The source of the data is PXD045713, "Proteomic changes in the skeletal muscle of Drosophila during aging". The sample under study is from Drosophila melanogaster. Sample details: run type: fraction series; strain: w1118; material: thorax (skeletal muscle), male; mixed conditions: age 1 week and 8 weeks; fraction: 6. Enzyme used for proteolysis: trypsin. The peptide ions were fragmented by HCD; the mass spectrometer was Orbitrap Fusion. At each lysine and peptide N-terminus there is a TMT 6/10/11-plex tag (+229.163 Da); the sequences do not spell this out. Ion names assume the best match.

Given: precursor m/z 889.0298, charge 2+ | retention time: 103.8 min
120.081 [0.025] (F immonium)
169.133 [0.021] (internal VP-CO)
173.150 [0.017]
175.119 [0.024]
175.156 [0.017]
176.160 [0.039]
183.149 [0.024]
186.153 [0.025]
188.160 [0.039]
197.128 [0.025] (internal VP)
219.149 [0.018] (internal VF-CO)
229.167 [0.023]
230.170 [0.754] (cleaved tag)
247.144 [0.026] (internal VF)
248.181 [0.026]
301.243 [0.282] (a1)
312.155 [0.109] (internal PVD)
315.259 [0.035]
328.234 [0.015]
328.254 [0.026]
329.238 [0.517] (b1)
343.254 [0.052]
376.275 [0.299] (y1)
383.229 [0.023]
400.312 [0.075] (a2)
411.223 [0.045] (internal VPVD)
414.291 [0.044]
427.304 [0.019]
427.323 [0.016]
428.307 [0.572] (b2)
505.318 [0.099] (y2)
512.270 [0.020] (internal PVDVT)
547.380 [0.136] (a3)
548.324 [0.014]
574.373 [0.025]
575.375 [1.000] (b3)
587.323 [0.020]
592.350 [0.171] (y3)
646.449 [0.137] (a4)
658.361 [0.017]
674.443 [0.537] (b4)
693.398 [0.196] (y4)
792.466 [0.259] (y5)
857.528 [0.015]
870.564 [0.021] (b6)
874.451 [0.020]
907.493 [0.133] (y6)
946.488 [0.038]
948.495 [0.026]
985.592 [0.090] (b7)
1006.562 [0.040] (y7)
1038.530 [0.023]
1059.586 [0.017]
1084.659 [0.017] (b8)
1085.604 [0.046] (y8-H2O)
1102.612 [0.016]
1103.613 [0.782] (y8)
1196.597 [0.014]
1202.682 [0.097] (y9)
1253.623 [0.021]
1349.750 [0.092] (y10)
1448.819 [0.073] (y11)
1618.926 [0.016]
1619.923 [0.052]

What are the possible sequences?
1) VVFVPVDVTSEK, probability 99%

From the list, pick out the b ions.
b1, b2, b3, b4, b6, b7 and b8.

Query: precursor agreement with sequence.
Calculated m/z: 889.0292; error: +0.7 ppm.